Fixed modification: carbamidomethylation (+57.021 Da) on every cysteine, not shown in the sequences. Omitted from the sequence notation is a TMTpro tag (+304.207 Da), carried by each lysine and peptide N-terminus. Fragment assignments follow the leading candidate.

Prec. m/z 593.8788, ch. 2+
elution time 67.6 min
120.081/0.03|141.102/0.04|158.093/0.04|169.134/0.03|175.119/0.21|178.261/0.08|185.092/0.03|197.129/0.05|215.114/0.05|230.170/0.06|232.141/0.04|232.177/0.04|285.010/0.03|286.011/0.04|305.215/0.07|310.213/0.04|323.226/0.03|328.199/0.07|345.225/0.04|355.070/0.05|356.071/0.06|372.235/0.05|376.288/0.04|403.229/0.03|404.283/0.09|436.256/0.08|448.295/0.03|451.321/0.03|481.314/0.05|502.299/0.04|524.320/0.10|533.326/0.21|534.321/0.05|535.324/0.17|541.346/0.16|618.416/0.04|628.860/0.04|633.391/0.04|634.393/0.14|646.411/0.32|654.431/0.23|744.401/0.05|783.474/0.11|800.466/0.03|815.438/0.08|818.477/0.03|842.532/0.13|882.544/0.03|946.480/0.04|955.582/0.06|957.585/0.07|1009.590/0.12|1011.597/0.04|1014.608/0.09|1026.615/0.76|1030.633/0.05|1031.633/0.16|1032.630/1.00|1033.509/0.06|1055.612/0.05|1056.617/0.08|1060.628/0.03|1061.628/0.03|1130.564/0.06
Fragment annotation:
ion	m/z
y1	175.12
y2	232.14
y3	345.23
y5	541.35
y6	654.43
y7	783.47
b1	404.28
b2	533.33
b3	646.41
b5	842.53
y1-NH3	158.09
y2-NH3	215.11
y3-NH3	328.20
y5-NH3	524.32
a1	376.29
a3	618.42
int IPV	310.21
whole tag	305.22
Leading candidate: VEIPVLGR
How sure: 0.99
Theoretical neutral mass: 1185.7406 Da
Matched intensity: 32%
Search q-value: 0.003
Protein's organism: Mus musculus
Order not fixed by the main ion series: P4-V5

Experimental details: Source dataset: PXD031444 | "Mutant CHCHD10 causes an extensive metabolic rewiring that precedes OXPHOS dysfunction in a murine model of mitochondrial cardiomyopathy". Sample origin: Mus musculus. Experimental condition: material: heart. Digested with trypsin. Recorded with HCD fragmentation (instrument: Orbitrap Fusion Lumos).